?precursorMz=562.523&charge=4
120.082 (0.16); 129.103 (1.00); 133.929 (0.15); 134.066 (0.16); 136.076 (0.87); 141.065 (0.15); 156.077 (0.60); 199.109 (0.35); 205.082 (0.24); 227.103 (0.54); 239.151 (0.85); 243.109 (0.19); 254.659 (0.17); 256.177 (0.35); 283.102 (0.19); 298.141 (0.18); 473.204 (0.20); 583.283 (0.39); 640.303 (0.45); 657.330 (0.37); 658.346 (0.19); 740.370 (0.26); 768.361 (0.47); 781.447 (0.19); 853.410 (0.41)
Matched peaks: y1 at 156.08, y2 at 243.11, y7 at 853.41, b2 at 256.18, b5 at 583.28, b6 at 640.30, b7 at 768.36, b2-NH3 at 239.15, a7 at 740.37, internal PE-CO at 199.11, internal PE at 227.10, internal PEA at 298.14
Call: VRPDDGQPEASELPKQEQSH
How sure: probable, 90%
Other contenders: none
Modified residues: none
Bonds covered: 7 of 19
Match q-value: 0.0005
Measured neutral mass: 2246.063 Da
Order not fixed by the main ion series: V1-R2, P3-D5, P8-L13, P14-Q18

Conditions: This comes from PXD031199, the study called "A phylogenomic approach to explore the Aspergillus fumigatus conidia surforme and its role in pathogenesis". Sample details: material: conidial surface peptides (trypsin shaving); medium: potato dextrose agar. The digesting enzyme was trypsin. Analysis was carried out on Q Exactive HF.